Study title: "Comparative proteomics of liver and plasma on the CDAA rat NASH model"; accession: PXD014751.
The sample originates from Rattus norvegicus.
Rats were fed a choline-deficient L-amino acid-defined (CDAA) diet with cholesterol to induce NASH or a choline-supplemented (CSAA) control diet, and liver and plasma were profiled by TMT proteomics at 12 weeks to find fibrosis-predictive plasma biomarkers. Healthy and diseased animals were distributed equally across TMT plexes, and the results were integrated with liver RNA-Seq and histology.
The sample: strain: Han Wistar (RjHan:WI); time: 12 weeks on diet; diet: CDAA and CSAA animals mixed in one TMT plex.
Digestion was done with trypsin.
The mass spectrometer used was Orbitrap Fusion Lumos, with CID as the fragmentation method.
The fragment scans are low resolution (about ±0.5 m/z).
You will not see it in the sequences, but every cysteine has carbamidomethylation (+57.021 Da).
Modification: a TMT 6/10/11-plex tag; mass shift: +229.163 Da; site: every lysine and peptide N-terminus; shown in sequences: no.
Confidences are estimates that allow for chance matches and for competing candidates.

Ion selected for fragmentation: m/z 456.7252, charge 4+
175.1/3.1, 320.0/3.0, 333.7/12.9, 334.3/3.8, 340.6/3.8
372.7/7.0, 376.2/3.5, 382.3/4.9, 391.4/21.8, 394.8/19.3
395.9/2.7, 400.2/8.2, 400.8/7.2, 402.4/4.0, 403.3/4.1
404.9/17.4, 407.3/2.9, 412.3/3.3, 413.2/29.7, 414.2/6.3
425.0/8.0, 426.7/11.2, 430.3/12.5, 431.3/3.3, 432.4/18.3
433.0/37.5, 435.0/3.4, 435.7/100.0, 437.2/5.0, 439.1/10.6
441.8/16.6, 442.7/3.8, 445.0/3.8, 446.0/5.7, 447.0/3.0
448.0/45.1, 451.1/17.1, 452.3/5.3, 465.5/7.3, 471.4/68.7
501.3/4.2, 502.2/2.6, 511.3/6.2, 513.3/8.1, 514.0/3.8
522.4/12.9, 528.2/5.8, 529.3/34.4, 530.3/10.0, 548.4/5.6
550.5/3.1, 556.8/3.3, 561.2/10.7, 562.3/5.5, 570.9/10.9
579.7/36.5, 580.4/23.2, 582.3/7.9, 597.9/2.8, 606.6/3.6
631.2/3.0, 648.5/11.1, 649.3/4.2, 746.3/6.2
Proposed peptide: LSVHDEDRDDHTR [firm, 99%]
Modifications: only the fixed ones; Theoretical neutral mass: 1822.8761 Da; Error: -2.4 ppm; Intensity explained: 41%; Cleavages seen: 9 of 12; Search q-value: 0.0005; Precursor neutral mass: 1822.872 Da; Peptide ends: one end was not made by the enzyme; Order not shown by the fragments: L1-S2, E6-D7, H11-T12
Fragment annotation:
471.4 b10³⁺
579.7 y9²⁺
529.3 b3
413.2 y3
391.4 b5²⁺ or y6-H2O²⁺
394.8 b8³⁺
522.4 y8²⁺
333.7 b4²⁺
430.3 b2
648.5 y10²⁺ or b4-H2O
570.9 y9-H2O²⁺
530.3 b3 13C
400.2 y6²⁺
513.3 b7²⁺ or y8-H2O²⁺
414.2 y3 13C
528.2 y4
501.3 a3
431.3 b2 13C
175.1 y1